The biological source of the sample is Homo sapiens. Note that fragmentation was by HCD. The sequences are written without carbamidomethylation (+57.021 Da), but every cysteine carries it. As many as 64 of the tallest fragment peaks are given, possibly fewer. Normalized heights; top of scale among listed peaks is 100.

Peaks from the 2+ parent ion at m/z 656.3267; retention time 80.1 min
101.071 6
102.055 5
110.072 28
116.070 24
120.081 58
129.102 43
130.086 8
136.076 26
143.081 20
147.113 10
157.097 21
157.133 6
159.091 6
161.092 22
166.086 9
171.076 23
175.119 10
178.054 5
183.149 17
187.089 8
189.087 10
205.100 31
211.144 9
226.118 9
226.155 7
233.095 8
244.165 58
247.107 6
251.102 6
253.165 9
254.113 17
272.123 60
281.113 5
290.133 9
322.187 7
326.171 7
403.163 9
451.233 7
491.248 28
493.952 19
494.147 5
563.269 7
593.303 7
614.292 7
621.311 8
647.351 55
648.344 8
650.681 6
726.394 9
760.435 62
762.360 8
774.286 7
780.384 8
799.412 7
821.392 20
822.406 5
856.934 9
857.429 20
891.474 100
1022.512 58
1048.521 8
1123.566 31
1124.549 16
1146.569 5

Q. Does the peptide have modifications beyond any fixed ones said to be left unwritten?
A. No, none to report.

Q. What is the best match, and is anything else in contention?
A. STTMMIRPLDF, probability 0.99

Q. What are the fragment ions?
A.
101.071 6 none
102.055 5 none
110.072 28 none
116.070 24 none
120.081 58 imm(F)
129.102 43 none
130.086 8 none
136.076 26 none
143.081 20 none
147.113 10 none
157.097 21 none
157.133 6 none
159.091 6 none
161.092 22 a2
166.086 9 y1
171.076 23 b2-H2O
175.119 10 none
178.054 5 none
183.149 17 int(PL-CO)
187.089 8 none
189.087 10 b2
205.100 31 int(TM-CO)
211.144 9 int(PL)
226.118 9 none
226.155 7 none
233.095 8 int(TM)
244.165 58 none
247.107 6 none
251.102 6 none
253.165 9 none
254.113 17 none
272.123 60 b3-H2O
281.113 5 y2
290.133 9 b3
322.187 7 none
326.171 7 int(PLD)
403.163 9 b4-H2O
451.233 7 none
491.248 28 y4
493.952 19 none
494.147 5 none
563.269 7 none
593.303 7 none
614.292 7 none
621.311 8 none
647.351 55 y5
648.344 8 none
650.681 6 none
726.394 9 none
760.435 62 y6
762.360 8 none
774.286 7 none
780.384 8 none
799.412 7 none
821.392 20 b7
822.406 5 none
856.934 9 none
857.429 20 none
891.474 100 y7
1022.512 58 y8
1048.521 8 none
1123.566 31 y9
1124.549 16 none
1146.569 5 b10